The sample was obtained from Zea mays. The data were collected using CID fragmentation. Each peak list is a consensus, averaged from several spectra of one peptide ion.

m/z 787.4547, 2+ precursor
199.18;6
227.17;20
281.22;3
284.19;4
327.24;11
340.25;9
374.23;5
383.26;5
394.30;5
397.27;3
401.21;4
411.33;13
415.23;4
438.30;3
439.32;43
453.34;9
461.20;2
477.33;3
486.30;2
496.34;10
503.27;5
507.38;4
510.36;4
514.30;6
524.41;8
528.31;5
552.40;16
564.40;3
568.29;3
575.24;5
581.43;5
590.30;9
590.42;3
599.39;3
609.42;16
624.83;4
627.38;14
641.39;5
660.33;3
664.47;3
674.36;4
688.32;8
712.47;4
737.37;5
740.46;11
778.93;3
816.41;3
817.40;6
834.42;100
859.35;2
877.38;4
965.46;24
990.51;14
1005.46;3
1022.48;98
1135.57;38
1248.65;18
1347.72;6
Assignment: LLVLLGMPFSENIK, secure, 99%
Explained intensity: 79%
Cleavages seen: 10 of 13
Stretches of unproven order: N12-K14
Fragment ions: 374.23 y3; 503.27 y4; 590.30 y5; 737.37 y6; 834.42 y7; 965.46 y8; 1022.48 y9; 1135.57 y10; 568.29 y10^2+; 1248.65 y11; 624.83 y11^2+; 1347.72 y12; 674.36 y12^2+; 227.17 b2; 439.32 b4; 552.40 b5; 609.42 b6; 740.46 b7; 816.41 y7-H2O; 817.40 y7-NH3; 1005.46 y9-NH3; 199.18 a2; 411.33 a4; 524.41 a5; 581.43 a6; 712.47 a7; 778.93 precursor-NH3^2+; 284.19 internal LLG; 383.26 internal VLLG; 415.23 internal LLGM; 461.20 internal PFSE; 575.24 internal PFSEN; 688.32 internal PFSENI